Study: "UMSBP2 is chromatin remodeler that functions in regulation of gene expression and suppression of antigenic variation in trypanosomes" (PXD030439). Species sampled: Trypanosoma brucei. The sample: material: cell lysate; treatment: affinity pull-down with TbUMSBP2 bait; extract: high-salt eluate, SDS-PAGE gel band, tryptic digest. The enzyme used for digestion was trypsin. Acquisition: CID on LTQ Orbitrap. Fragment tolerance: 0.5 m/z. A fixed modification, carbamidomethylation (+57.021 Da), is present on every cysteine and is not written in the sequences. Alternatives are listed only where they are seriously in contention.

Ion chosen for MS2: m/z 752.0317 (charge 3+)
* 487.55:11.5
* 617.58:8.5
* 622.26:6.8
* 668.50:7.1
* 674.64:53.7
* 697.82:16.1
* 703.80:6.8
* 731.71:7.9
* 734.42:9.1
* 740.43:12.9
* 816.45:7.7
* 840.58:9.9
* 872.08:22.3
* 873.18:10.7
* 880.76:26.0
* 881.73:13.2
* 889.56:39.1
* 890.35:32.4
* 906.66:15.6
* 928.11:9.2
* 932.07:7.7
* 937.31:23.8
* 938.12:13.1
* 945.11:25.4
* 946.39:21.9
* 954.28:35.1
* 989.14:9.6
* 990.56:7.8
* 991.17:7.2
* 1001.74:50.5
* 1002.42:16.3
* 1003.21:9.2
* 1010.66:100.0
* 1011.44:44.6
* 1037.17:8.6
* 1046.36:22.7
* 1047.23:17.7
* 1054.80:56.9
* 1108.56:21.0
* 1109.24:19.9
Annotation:
906.66: y8+
889.56: y16++
954.28: y17++
1010.66: y18++
697.82: y19+++
617.58: b11++
674.64: b12++
840.58: b15++
990.56: b18++
1054.80: b19++
945.11: y17-H2O++
1037.17: y19-H2O++
932.07: b17-H2O++
Proposed peptide: YALEGNATDLFDFIASNVKK + a calcium ion in place of two protons (+37.947 Da) (site open) (prob. 40%) or other (prob. 60%)
Neutral mass: 2253.073 Da